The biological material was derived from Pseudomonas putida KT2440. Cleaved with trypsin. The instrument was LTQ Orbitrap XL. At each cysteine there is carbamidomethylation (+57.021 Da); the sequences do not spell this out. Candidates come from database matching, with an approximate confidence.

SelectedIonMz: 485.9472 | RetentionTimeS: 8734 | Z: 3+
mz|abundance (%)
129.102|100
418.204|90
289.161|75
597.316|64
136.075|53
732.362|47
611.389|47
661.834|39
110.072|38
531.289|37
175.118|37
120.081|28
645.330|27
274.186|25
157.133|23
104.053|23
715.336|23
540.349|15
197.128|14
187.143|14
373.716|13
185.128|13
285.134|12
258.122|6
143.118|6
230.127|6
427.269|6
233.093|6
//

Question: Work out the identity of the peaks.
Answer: 175.118: y1 +R | 289.161: y3 +GG | 418.204: y4 +E | 531.289: y5 +L | 645.330: y6 +N | 732.362: y7 +S | 427.269: b5 | 540.349: b6 +I | 611.389: b7 +A | 715.336: y7-NH3 | 157.133: internal LA-CO | 185.128: internal LA

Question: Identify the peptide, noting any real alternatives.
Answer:
- GKGLAIALSNLEGGR, 0.99

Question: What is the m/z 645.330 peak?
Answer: The ion at m/z 645.330 is y6, corresponding to the last 6 residues (NLEGGR), charge 1+.

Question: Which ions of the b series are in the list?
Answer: b5, b6 and b7.